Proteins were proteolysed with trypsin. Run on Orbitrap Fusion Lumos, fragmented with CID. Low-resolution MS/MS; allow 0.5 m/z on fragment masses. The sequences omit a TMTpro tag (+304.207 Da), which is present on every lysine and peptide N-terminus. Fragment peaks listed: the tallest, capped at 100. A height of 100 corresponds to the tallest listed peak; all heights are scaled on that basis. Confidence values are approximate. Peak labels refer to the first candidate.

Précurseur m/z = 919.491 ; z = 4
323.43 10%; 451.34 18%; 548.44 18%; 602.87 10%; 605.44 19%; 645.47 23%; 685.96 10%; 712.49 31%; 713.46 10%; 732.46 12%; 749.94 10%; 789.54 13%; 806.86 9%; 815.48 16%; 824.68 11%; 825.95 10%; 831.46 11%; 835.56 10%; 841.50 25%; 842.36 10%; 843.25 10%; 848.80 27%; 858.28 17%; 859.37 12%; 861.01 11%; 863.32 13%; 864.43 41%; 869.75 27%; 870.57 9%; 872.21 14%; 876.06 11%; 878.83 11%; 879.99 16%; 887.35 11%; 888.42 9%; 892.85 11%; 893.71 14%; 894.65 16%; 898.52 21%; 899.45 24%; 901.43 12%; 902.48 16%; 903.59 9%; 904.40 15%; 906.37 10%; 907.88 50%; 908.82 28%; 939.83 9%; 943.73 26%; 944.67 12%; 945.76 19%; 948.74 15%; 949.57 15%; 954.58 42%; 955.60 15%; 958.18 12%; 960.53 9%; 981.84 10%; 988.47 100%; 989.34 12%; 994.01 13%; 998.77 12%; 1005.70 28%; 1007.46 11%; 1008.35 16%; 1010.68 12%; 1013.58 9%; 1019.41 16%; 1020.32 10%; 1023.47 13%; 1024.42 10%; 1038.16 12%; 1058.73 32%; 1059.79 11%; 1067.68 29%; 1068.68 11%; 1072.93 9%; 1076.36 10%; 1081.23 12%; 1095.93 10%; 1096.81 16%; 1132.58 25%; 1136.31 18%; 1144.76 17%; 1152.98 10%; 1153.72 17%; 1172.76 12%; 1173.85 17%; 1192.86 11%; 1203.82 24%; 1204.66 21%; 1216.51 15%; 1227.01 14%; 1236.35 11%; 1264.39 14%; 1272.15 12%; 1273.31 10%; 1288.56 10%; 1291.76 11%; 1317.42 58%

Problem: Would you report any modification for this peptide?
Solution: Nope.

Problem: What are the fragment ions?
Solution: 712.49 y7+ | 841.50 y8+ | 954.58 y9+ | 1067.68 y10+ | 1291.76 y12+ | 831.46 y15++ | 1203.82 y22++ | 1272.15 y23++ | 1132.58 b8+ | 685.96 b10++ | 749.94 b11++ | 815.48 b12++ | 1136.31 b18++ | 1192.86 b19++ | 1236.35 b20++ | 907.88 b22+++ | 988.47 b24+++ | 1058.73 b26+++ | 872.21 b13++ or y16-H2O++ | 958.18 b15++ or y18-H2O++ | 713.46 y7+ isotope | 842.36 y8+ isotope | 955.60 y9+ isotope | 1068.68 y10+ isotope

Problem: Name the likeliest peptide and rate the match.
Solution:
1. EGISQEALHTQMLTAVQEISHLIEPLANAAR | firm

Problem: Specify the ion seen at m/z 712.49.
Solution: m/z 712.49 corresponds to y7+, i.e. the last 7 residues (PLANAAR), charge 1+.